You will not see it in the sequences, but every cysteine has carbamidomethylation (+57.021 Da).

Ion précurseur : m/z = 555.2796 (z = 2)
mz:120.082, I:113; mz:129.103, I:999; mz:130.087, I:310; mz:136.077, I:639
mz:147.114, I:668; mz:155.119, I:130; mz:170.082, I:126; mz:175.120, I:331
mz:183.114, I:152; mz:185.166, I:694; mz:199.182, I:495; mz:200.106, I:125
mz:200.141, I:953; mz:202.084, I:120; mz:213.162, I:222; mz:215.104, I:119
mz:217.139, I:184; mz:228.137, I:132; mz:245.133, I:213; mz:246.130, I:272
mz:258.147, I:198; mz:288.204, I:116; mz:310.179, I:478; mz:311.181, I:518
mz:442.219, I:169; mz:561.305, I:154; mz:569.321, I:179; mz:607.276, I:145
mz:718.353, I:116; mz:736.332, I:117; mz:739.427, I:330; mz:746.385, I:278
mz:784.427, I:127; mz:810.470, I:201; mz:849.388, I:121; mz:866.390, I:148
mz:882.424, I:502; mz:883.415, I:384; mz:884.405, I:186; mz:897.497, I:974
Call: NISDEKFEK
Reliability: 0.90
PTMs: none
Theoretical neutral mass: 1108.5401 Da
Cleavages seen: 2 of 8
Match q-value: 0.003
Residues whose order the peaks leave open: N1-I2, S3-E8
Fragment ions: 147.114 -> y1+ +K; 882.424 -> y7+; 228.137 -> b2+ +NI; 129.103 -> y1-H2O+; 130.087 -> y1-NH3+; 258.147 -> y2-H2O+; 200.141 -> a2+; 120.082 -> immonium F

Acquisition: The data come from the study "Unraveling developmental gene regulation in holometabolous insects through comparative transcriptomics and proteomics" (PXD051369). The sample was taken from Bombyx mori. The sample: material: whole animal; time: egg, freshly laid (white); stage: egg. Proteolysis was carried out with trypsin. Spectra were recorded on Orbitrap Exploris 480 using HCD fragmentation.